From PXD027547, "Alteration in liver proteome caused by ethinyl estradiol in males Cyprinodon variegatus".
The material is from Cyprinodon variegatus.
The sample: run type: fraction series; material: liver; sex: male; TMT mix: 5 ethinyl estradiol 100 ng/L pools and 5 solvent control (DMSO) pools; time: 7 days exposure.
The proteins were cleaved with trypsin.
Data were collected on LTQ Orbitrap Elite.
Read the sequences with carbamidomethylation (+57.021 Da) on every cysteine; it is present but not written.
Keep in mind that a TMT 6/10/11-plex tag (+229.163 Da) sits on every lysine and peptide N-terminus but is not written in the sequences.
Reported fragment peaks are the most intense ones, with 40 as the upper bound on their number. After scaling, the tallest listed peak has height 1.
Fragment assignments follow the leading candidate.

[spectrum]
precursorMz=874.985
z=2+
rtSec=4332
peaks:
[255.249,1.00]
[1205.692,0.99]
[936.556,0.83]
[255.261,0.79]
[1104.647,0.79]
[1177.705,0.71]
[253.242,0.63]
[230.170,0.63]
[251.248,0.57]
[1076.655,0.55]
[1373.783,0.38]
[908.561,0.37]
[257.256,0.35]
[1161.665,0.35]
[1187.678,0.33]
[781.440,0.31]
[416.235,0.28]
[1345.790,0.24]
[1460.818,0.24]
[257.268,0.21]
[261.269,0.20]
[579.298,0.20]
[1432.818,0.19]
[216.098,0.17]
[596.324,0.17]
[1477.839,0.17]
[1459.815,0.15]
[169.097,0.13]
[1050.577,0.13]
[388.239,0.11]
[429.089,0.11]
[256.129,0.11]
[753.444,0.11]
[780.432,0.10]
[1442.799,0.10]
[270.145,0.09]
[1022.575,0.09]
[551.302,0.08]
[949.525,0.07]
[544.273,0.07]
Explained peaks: 544.273 [y_6] | 416.235 [b_2 +GE] | 579.298 [b_3 +Y] | 936.556 [b_4 +K] | 1104.647 [b_6 +PA] | 1205.692 [b_7 +T] | 1373.783 [b_9 +PA] | 1460.818 [b_10 +S] | 1187.678 [b_7-H2O] | 1442.799 [b_10-H2O] | 388.239 [a_2] | 551.302 [a_3] | 908.561 [a_4] | 1076.655 [a_6] | 1177.705 [a_7] | 1345.790 [a_9] | 1432.818 [a_10] | 256.129 [internal PAS] | 270.145 [internal PAT] | 230.170 [cleaved tag]
Best candidate: GEYKPATPASQAA
P(correct): 99%
Modifications: only the fixed ones